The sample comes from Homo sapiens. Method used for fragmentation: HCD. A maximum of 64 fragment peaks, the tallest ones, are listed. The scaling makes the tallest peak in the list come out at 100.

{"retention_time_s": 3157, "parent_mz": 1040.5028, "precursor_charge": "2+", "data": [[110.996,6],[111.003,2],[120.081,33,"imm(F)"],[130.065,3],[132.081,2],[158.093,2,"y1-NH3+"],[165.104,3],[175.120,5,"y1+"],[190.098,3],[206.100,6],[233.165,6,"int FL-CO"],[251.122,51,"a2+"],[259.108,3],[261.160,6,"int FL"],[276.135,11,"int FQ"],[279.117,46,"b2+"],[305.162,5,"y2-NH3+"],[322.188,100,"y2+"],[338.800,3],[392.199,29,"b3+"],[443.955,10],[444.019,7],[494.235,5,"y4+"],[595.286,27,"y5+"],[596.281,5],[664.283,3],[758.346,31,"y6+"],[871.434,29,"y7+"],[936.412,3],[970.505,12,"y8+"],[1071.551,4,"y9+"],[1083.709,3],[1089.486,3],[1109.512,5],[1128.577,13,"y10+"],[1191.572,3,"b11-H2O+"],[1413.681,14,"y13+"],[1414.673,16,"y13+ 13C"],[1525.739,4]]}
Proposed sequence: MFLFQGNNGTVLYTGDFR
ID confidence: very high
Competing matches: nothing close
Mods: none
Calculated monoisotopic mass: 2078.9884 Da
Share of listed intensity explained: 86%
Cleavages seen: 12 of 17
Protein: Protein artemis (DCLRE1C, Q96SD1)
Protein positions: 121-138
Precursor neutral mass: 2078.991 Da
Order not fixed by the main ion series: M1-F2, F4-Q5, G6-N8, G15-D16